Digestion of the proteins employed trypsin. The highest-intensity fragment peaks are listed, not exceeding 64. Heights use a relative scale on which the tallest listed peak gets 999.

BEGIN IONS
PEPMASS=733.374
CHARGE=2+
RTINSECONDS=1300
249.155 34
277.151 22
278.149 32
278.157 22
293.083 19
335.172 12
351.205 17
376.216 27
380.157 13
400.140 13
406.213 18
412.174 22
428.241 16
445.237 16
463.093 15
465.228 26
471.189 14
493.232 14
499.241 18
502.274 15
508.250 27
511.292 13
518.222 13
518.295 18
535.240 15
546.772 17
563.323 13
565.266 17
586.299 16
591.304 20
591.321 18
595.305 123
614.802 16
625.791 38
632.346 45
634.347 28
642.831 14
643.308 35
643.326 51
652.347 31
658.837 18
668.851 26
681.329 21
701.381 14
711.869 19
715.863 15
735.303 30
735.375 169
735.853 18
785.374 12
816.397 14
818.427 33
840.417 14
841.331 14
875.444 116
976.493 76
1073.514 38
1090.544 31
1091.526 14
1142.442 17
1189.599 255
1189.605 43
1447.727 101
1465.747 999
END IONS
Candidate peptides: {"YLVNTGWNGTGKR": "99%"}
PTMs: none
Elemental formula: C65H100N20O19
Bonds covered: 7 of 12
Protein: Phosphoenolpyruvate carboxykinase (ATP) (pckA, Q8X733)
Observed mass: 1464.733 Da
Termini: one end was not made by the enzyme
Order taken from the database: Y1-L2, G9-R13
Fragment assignments: a2 249.155, b2 277.151, b3 376.216, y5 518.295, y11-H2O++ 586.299, b5 591.321, y11++ 595.305, y6 632.346, y12-H2O++ 642.831, y12-NH3++ 643.326, b7-H2O 816.397, y7 818.427, y8 875.444, y9 976.493, y10-NH3 1073.514, y10 1090.544, y11 1189.605, p 1465.747